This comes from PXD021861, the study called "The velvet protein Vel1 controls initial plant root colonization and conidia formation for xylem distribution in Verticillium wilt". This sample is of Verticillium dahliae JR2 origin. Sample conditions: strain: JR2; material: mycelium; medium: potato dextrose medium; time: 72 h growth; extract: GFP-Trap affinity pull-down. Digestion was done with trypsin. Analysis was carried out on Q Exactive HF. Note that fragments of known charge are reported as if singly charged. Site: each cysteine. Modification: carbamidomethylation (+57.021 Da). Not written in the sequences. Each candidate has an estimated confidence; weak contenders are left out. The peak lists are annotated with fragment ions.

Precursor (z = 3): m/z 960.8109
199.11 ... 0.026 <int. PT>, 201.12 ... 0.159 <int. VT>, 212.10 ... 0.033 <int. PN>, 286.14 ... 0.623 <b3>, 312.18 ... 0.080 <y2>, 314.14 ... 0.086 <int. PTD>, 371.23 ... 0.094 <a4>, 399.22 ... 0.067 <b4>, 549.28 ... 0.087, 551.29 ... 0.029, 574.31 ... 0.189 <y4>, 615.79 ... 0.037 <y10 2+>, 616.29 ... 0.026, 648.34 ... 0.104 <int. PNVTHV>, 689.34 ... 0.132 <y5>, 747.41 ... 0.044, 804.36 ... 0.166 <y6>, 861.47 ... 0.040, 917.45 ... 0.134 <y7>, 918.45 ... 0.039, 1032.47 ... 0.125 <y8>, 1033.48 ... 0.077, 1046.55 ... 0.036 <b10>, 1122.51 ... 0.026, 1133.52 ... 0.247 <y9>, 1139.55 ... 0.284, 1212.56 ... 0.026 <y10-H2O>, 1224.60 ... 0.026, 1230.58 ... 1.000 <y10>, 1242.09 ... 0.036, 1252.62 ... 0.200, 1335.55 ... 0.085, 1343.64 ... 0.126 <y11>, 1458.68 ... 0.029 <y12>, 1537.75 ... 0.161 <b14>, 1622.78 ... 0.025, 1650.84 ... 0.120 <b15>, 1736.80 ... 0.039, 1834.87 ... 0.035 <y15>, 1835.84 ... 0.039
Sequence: GLDIPNVTHVVNYDLPTDIDDYVHR
Probability correct: 99%
Not ruled out: nothing close
Mods: none
Theoretical neutral mass: 2879.4090 Da
Error: +0.7 ppm
Explained intensity: 78%
Cleavages seen: 13 of 24
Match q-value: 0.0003
Residues the ladder does not order: G1-D3, P5-V10, V11-Y13, Y22-V23, H24-R25